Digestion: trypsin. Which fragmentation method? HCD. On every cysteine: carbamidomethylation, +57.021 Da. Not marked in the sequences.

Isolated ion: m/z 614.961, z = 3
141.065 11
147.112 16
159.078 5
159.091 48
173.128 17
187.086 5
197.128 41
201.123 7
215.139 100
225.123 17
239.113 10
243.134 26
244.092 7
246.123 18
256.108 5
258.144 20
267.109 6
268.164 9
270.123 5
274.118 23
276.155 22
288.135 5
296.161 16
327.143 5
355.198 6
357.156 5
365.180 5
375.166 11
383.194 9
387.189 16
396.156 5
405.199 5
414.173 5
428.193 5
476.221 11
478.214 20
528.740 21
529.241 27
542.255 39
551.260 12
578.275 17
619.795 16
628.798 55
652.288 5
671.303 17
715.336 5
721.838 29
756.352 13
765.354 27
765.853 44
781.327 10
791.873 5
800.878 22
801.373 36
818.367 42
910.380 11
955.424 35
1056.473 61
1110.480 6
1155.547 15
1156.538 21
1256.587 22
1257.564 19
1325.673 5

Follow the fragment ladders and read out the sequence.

The precursor, m/z 614.961 with charge state 3+, has neutral mass 1841.861 Da.

y ladder from the C-terminus, baseline water + proton = 19.018:
y1 147.112: +128.094 = K
y2 276.155: +129.043 = E
y3 405.199: +129.044 = E
y4 542.255: +137.056 = H
y5 671.303: +129.048 = E
y6 818.367: +147.064 = F
y7 955.424: +137.057 = H
y8 1056.473: +101.049 = T
y9 1155.547: +99.074 = V
y10 1256.587: +101.040 = T
Step from the final y ion to the whole peptide (MH+): 586.28 = residues left unassigned

Combined: (586.28 Da)TVTHFEHEEK. These steps give only the mass of each gap.

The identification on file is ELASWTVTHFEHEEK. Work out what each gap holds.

ELASW weighs 586.275, for the gap of 586.28.
Whole peptide: calculated 1841.858 Da, measured 1841.861.

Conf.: very high, 99%
Matched peaks:
* 147.112 = y1
* 276.155 = y2
* 405.199 = y3
* 542.255 = y4
* 671.303 = y5
* 818.367 = y6
* 955.424 = y7
* 478.214 = y7^2
* 1056.473 = y8
* 528.740 = y8^2
* 1155.547 = y9
* 578.275 = y9^2
* 1256.587 = y10
* 628.798 = y10^2
* 721.838 = y11^2
* 765.354 = y12^2
* 800.878 = y13^2
* 243.134 = b2
* 258.144 = y2-H2O
* 387.189 = y3-H2O
* 619.795 = y10-H2O^2
* 756.352 = y12-H2O^2
* 791.873 = y13-H2O^2
* 225.123 = b2-H2O
* 296.161 = b3-H2O
* 383.194 = b4-H2O
* 215.139 = a2
* 141.065 = int AS-H2O
* 159.078 = int AS
* 173.128 = int TV-CO
* 201.123 = int TV
* 239.113 = int TH
* 246.123 = int SW-CO
* 256.108 = int SW-H2O
* 267.109 = int EH
* 270.123 = int WT-H2O
* 274.118 = int SW
* 288.135 = int WT
* 357.156 = int SWT-H2O
* 375.166 = int SWT
* 414.173 = int HFE
* 159.091 = imm. W
* 529.241 = y8^2 iso1
* 765.853 = y12^2 iso1
* 801.373 = y13^2 iso1